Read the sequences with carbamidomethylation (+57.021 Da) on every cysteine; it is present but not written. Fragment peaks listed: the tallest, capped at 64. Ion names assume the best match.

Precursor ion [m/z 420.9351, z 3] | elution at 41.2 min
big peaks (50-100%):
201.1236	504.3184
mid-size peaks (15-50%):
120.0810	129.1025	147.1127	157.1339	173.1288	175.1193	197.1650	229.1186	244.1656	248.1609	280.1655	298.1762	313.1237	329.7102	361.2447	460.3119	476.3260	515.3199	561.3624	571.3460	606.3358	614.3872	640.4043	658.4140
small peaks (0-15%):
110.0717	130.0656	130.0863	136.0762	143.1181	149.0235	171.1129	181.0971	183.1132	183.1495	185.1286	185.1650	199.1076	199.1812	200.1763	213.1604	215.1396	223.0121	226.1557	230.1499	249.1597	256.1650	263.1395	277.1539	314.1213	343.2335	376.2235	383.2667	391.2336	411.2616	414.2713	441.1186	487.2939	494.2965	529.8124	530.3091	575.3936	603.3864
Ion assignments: 147.1127 [y1 +K]; 248.1609 [y2 +T]; 361.2447 [y3 +L]; 460.3119 [y4 +V]; 561.3624 [y5 +T]; 658.4140 [y6 +P]; 329.7102 [y6²⁺]; 391.2336 [b3 +KVY]; 504.3184 [b4 +L]; 603.3864 [b5 +V]; 129.1025 [y1-H2O]; 130.0863 [y1-NH3]; 230.1499 [y2-H2O]; 343.2335 [y3-H2O]; 640.4043 [y6-H2O]; 487.2939 [b4-NH3]; 200.1763 [a2]; 476.3260 [a4]; 575.3936 [a5]; 280.1655 [VPT-H2O internal]; 298.1762 [VPT internal]; 376.2235 [VYL internal]; 411.2616 [LVPT internal]; 136.0762 [Y immonium]
First choice: KVYLVPTVLTK, almost certain, 99%
Mass error: -1.5 ppm
Explained intensity: 40%
Cleavages seen: 8 of 10
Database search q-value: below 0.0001
Organism: Frankia alni
Order not shown by the fragments: K1-Y3

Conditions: Sample organism: Frankia alni ACN14a. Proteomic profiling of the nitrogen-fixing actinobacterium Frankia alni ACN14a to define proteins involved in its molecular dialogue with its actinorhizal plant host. Recorded for this sample: strain: ACN14a. Proteins were cut into peptides with trypsin. Mass spectrometer: Q Exactive.